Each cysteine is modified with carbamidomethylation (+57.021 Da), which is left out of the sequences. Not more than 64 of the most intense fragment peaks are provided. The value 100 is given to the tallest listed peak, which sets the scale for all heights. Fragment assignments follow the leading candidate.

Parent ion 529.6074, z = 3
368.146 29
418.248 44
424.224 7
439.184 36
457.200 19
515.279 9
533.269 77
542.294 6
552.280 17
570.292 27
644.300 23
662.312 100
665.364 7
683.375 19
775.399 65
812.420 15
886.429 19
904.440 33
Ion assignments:
418.248,y4
533.269,y5
662.312,y6
775.399,y7
904.440,y8
665.364,y12^2
457.200,b4
570.292,b5
683.375,b6
812.420,b7
644.300,y6-H2O
886.429,y8-H2O
552.280,b5-H2O
542.294,a5
Top hit: EQQALLELEDTAAR (99%)
Formula: C66H111N19O26
Error: +3.5 ppm
Share of listed intensity explained: 85%
Backbone bonds with an ion: 8 of 13
Order not fixed by the main ion series: E1-Q2, Q3-A4, T11-R14

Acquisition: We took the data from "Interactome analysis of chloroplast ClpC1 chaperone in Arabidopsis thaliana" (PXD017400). Sample organism: Arabidopsis thaliana. Sample details: material: rosette leaf, StrepTactin affinity eluate. Digestion of the proteins employed trypsin. Spectra were acquired on Q Exactive.